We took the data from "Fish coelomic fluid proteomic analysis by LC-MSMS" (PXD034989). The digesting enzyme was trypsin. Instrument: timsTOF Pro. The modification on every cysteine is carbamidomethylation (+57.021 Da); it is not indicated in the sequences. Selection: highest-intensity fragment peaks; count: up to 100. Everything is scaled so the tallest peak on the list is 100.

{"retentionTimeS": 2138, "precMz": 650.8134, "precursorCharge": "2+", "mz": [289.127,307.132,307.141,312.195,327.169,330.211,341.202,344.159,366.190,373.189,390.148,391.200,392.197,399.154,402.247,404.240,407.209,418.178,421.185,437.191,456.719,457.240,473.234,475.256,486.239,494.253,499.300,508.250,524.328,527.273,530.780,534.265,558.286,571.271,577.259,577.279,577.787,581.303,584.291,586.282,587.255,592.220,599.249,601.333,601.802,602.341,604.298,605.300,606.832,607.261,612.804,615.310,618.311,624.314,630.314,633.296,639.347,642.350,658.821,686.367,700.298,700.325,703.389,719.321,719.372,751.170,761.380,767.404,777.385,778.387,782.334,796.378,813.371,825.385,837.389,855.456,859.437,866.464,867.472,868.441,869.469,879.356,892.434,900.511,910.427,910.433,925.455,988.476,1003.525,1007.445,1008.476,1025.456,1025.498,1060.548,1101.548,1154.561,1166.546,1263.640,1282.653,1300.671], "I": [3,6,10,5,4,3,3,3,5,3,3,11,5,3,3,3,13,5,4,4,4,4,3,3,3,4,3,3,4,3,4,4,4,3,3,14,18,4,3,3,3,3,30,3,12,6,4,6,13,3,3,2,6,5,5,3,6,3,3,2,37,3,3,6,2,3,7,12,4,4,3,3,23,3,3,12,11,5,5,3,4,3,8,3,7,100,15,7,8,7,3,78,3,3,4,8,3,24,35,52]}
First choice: FKDPLTYECK (99%)
Molecular formula: C59H89N13O18S
Calculated monoisotopic mass: 1299.6169 Da
Intensity explained: 40%
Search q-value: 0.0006
From protein: Complement factor H like 1 (LOC115158772, A0A674A4Z6)
Position in protein: 415-424
Assigned peaks: 307.14 y2 +CK | 599.25 y4 +YE | 700.30 y5 +T | 813.37 y6 +L | 910.43 y7 +P | 1025.46 y8 +D | 577.28 y9++ +K | 391.20 b3 +FKD | 601.33 b5 +PL | 418.18 y3-H2O | 892.43 y7-H2O | 1007.45 y8-H2O | 373.19 b3-H2O | 475.26 internal PLTY | 604.30 internal PLTYE